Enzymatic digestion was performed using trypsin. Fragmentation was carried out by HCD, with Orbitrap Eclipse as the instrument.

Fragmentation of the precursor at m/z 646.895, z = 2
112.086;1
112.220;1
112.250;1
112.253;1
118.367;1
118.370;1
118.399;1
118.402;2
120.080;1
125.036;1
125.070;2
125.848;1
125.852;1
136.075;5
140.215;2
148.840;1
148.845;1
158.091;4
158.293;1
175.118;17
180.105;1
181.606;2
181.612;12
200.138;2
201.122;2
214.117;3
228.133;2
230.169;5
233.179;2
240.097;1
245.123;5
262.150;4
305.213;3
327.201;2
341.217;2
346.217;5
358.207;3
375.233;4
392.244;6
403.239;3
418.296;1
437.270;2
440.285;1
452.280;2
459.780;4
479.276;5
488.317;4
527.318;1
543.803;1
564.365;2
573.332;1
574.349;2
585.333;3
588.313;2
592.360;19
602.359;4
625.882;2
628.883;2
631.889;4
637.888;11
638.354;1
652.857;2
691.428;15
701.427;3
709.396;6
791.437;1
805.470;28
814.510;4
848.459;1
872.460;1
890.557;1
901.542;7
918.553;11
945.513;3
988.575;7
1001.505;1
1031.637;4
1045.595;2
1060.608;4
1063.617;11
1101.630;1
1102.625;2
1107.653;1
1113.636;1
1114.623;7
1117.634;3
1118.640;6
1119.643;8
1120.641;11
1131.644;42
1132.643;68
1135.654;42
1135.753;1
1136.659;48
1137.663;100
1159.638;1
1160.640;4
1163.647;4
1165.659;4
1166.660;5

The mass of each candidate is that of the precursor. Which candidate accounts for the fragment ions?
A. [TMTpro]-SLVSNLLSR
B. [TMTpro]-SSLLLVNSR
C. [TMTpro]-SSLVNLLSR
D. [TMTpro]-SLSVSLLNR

Best fit: C
b and y ions with a match: 11 for A, 9 for B, 15 for C and 7 for D.

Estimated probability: 99%
Peak annotations:
y1 +R 175.12
y2 +S 262.15
y3 +L 375.23
y4 +L 488.32
y5 +N 602.36
y6 +V 701.43
y7 +L 814.51
y8 +S 901.54
b1 +[TMTpro]-S 392.24
b2 +S 479.28
b3 +L 592.36
b4 +V 691.43
b5 +N 805.47
b6 +L 918.55
b7 +L 1031.64
y1-NH3 158.09
y2-NH3 245.12
y3-NH3 358.21
y5-NH3 585.33
b3-H2O 574.35
a3 564.37
a6 890.56
parent-H2O++ 637.89
LVN internal 327.20
NLL internal 341.22
LVNL internal 440.29
R-NH3 immonium 112.09
intact tag 305.21